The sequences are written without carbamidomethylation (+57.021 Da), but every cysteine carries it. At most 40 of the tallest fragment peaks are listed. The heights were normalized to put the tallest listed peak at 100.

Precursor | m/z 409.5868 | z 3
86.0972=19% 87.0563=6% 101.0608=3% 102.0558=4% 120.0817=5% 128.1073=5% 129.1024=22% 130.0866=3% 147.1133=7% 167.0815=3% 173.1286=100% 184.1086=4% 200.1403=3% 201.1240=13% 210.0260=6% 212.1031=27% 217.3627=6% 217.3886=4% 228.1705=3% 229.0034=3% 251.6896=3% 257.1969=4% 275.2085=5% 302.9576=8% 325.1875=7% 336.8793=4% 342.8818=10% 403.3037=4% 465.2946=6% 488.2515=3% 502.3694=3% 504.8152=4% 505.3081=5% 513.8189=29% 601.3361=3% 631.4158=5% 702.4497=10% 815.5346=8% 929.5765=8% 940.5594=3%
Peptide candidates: {"SIPNLAEVKKK": "almost certain, 99%"}
Error: -0.7 ppm | Intensity explained: 85% | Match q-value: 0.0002 | Precursor neutral mass: 1225.739 Da
Explained peaks: 86.0972 is immonium L/I, 87.0563 is immonium N, 102.0558 is immonium E, 129.1024 is y1-H2O, 130.0866 is y1-NH3, 147.1133 is y1, 173.1286 is a2, 184.1086 is internal PN-CO, 201.1240 is b2, 212.1031 is internal PN, 228.1705 is internal VK, 251.6896 is y4^2, 257.1969 is y2-H2O, 275.2085 is y2, 325.1875 is internal IPN, 342.8818 is y9^3, 403.3037 is y3, 465.2946 is y8^2, 502.3694 is y4, 504.8152 is y9-H2O^2, 505.3081 is y9-NH3^2, 513.8189 is y9^2, 631.4158 is y5, 702.4497 is y6, 815.5346 is y7, 929.5765 is y8

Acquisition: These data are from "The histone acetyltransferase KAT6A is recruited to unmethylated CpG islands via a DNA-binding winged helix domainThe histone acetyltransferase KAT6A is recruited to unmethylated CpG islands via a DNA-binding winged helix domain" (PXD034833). The origin of the sample is Homo sapiens. Recorded for this sample: strain: HEK293; material: cells; extract: FLAG immunoprecipitation. The digestion used trypsin. For these measurements the instrument was Q Exactive HF and fragmentation was done by HCD.